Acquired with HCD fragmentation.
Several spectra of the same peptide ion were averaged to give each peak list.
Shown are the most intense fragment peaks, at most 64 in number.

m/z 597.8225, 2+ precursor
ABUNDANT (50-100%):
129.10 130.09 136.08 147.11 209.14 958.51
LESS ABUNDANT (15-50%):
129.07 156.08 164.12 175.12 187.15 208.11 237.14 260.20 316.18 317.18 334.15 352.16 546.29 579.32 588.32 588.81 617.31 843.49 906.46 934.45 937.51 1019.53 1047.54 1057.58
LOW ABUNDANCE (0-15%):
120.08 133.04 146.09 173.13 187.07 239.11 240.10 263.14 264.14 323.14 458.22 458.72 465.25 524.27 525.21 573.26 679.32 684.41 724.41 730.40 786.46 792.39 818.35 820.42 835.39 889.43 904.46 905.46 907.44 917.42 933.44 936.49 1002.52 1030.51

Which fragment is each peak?
| m/z | ion |
|---|---|
| 175.12 | y1 |
| 617.31 | y5 |
| 730.40 | y6 |
| 843.49 | y7 |
| 958.51 | y8 |
| 1057.58 | y9 |
| 237.14 | b2 |
| 352.16 | b3 |
| 465.25 | b4 |
| 458.22 | y3-NH3 |
| 334.15 | b3-H2O |
| 316.18 | b6-H2O 2+ |
| 1002.52 | b9-H2O |
| 209.14 | a2 |
| 136.08 | immonium Y |

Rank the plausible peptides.
* HVDLLAAHYR (confidence 0.99)

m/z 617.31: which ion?
m/z: 617.31 | Ion: y5 | Description: the last 5 residues (AAHYR), charge 1+

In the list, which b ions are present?
b2, b3 and b4.

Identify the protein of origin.
N-acetylmannosamine kinase (nanK, P45425), residues 265 to 274.

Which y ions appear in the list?
y1, y5, y6, y7, y8 and y9.